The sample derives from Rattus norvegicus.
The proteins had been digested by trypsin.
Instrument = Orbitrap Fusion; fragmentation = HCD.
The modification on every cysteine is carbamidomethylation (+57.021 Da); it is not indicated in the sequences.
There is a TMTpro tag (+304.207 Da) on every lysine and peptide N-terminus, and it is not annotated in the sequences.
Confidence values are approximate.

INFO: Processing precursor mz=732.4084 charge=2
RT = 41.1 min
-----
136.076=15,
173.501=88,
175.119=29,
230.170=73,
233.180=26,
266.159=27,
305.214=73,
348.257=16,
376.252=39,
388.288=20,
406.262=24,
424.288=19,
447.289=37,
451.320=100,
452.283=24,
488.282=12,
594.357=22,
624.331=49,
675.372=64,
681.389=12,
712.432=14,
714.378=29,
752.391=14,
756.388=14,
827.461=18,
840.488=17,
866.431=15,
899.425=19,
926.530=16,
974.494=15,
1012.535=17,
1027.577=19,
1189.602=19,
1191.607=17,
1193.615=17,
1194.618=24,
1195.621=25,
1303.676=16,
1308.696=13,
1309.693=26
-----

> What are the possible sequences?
{"FGDQGGFK": 0.99}

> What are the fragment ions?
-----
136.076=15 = ?,
173.501=88 = ?,
175.119=29 = ?,
230.170=73 = ?,
233.180=26 = ?,
266.159=27 = ?,
305.214=73 = whole tag,
348.257=16 = ?,
376.252=39 = ?,
388.288=20 = ?,
406.262=24 = ?,
424.288=19 = a1,
447.289=37 = ?,
451.320=100 = y1,
452.283=24 = b1,
488.282=12 = ?,
594.357=22 = ?,
624.331=49 = b3,
675.372=64 = ?,
681.389=12 = ?,
712.432=14 = y4,
714.378=29 = ?,
752.391=14 = b4,
756.388=14 = ?,
827.461=18 = ?,
840.488=17 = y5,
866.431=15 = b6,
899.425=19 = ?,
926.530=16 = ?,
974.494=15 = ?,
1012.535=17 = y7,
1027.577=19 = ?,
1189.602=19 = ?,
1191.607=17 = ?,
1193.615=17 = ?,
1194.618=24 = ?,
1195.621=25 = ?,
1303.676=16 = ?,
1308.696=13 = ?,
1309.693=26 = ?
-----

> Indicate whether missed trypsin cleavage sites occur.
The peptide contains none.

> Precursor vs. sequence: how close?
The theoretical m/z is 732.4106, which gives an error of -2.9 ppm.

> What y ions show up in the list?
y1, y4, y5 and y7.